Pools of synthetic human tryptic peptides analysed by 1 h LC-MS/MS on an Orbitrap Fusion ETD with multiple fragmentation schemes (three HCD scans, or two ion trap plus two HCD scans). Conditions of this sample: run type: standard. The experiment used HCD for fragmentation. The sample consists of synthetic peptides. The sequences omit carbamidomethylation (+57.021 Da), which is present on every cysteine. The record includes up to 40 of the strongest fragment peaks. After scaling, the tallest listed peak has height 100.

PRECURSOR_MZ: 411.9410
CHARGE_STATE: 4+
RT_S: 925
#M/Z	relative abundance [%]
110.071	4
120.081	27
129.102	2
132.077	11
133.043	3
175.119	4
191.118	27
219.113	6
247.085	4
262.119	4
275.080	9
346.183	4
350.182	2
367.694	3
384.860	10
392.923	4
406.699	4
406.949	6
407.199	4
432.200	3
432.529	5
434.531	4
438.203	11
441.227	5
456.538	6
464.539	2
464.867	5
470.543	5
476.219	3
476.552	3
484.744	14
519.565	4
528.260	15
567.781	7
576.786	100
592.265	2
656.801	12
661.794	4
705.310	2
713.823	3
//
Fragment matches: 175.119 -> y1+ +R, 367.694 -> y5++, 484.744 -> y7++ +SF, 528.260 -> y8++ +S, 576.786 -> y9++ +P, 384.860 -> y9+++, 656.801 -> y10++ +C, 438.203 -> y10+++, 713.823 -> y11++ +N, 476.219 -> y11+++, 219.113 -> b2+ +AF, 567.781 -> y9-H2O++, 705.310 -> y11-NH3++, 191.118 -> a2+, 247.085 -> int(NC-CO), 262.119 -> int(FN), 275.080 -> int(NC), 110.071 -> imm(H), 120.081 -> imm(F), 133.043 -> imm(C(cam)), 476.552 -> y11+++ iso1
Match: AFNCPSSFHRHER (very high)
Chemical formula: C70H101N25O20S
Calculated monoisotopic mass: 1643.7375 Da
Matched intensity: 77%
Bond coverage: 7 of 12
Measured neutral mass: 1643.735 Da
Residues whose order the peaks leave open: A1-F2, S7-F8, H9-E12